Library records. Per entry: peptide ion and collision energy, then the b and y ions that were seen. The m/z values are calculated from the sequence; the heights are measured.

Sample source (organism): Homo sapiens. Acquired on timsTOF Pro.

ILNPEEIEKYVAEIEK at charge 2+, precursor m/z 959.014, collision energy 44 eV
276.1554 93 y2
341.2183 100 b3
389.2395 28 y3
438.2711 65 b4
518.2820 63 y4
567.3137 26 b5
589.3192 88 y5
688.3876 79 y6
696.3563 30 b6
809.4404 15 b7
851.4509 60 y7
938.4829 32 b8
979.5459 63 y8
1066.5779 30 b9
1108.5885 49 y9
1221.6725 38 y10
1229.6412 32 b10
1350.7151 12 y11
1641.8734 13 b14

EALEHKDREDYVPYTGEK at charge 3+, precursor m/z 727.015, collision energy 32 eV
201.0870 52 b2
314.1711 41 b3
333.1768 55 y3
434.2245 38 y4
443.2137 21 b4
490.2514 79 b8 2+
580.2725 9 b5
597.2878 24 y5
612.2862 75 b10 2+
678.8251 49 y11 2+
693.8179 46 b11 2+
694.3406 36 y6
708.3675 7 b6
736.3386 35 y12 2+
743.3521 100 b12 2+
793.4091 20 y7
800.3861 41 y13 2+
823.3945 16 b7
868.9156 33 y14 2+
923.9340 30 b15 2+
933.4368 33 y15 2+
952.4447 35 b16 2+
956.4724 30 y8
989.9789 34 y16 2+
1016.9660 63 b17 2+

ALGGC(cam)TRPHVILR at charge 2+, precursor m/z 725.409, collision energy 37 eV
401.2871 44 y3
500.3555 51 y4
560.2497 36 b6
637.4144 35 y5
716.3508 79 b7
734.4672 100 y6
1049.5309 13 b10

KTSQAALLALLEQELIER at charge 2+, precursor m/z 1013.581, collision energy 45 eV
317.1819 75 b3
417.2456 87 y3
516.2776 36 b5
530.3297 64 y4
587.3148 18 b6
659.3723 72 y5
700.3988 89 b7
787.4308 16 y6
813.4829 90 b8
884.5200 57 b9
916.4734 82 y7
997.6041 38 b10
1029.5575 100 y8
1110.6881 16 b11
1142.6416 98 y9
1213.6787 69 y10
1326.7627 18 y11
1439.8468 69 y12

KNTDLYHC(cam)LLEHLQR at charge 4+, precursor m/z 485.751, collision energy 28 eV
243.1452 26 b2
277.1639 38 y4 2+
303.1775 70 y2
344.1928 28 b3
416.2616 100 y3
436.7167 30 b7 2+
454.7693 28 y7 2+
459.2198 30 b4
516.7320 40 b8 2+
534.7845 47 y8 2+
553.3205 21 y4
572.3038 14 b5
573.2740 32 b9 2+
603.3140 26 y9 2+
629.8161 42 b10 2+
682.3631 40 y5
684.8457 17 y10 2+
694.3373 25 b11 2+
735.3672 31 b6
762.8668 21 b12 2+
795.4471 46 y6
798.9012 35 y12 2+
849.4250 17 y13 2+
872.4261 6 b7
883.4382 13 b14 2+
908.5312 30 y7
1068.5619 29 y8
1205.6207 18 y9

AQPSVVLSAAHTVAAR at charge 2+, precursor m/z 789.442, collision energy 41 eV
200.1030 100 b2
297.1557 53 b3
317.1932 100 y3
384.1878 51 b4
416.2616 47 y4
483.2562 30 b5
517.3093 71 y5
582.3246 87 b6
654.3682 82 y6
695.4086 89 b7
725.4053 43 y7
782.4407 25 b8
796.4424 67 y8
853.4778 29 b9
883.4744 14 y9
924.5149 33 b10
996.5585 56 y10
1095.6270 66 y11
1194.6953 13 y12
1281.7274 90 y13
1378.7802 29 y14